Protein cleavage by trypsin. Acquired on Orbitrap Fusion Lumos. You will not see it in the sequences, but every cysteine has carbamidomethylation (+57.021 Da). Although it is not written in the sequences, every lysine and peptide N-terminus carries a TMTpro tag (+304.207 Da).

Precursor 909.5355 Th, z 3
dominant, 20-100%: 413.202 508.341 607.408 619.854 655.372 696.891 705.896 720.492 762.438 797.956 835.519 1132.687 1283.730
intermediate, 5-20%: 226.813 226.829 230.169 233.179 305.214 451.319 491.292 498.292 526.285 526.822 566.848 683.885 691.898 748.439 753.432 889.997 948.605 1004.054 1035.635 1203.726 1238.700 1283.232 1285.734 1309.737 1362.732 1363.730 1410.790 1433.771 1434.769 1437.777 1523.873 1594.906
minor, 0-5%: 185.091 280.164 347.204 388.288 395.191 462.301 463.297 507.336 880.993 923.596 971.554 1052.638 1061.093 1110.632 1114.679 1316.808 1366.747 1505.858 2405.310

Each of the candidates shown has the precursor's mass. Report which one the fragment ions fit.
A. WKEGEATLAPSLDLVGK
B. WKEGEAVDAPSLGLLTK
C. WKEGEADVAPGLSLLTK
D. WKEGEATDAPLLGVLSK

Choose A, WKEGEATLAPSLDLVGK. The matched b and y ions number 28 for A, 11 for B, 10 for C and 13 for D.

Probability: 99%
Ion assignments: internal PS at 185.091, cleaved tag at 305.214, internal PSLD at 413.202, y1 at 451.319, b2^2 at 462.301, a1 at 463.297, b1 at 491.292, y2 at 508.341, internal PSLDL at 526.285, b3^2 at 526.822, y8^2 at 566.848, y3 at 607.408, b5^2 at 619.854, b6^2 at 655.372, b7-H2O^2 at 696.891, b7^2 at 705.896, y4 at 720.492, b8-H2O^2 at 753.432, b8^2 at 762.438, b9^2 at 797.956, y5 at 835.519, b11-H2O^2 at 880.993, b11^2 at 889.997, b2 at 923.596, y6 at 948.605, b13^2 at 1004.054, y7 at 1035.635, b3 at 1052.638, y8-H2O at 1114.679, y8 at 1132.687, y9 at 1203.726, b5 at 1238.700, b6 at 1309.737, y10 at 1316.808, b7 at 1410.790, b8-H2O at 1505.858, b8 at 1523.873, b9 at 1594.906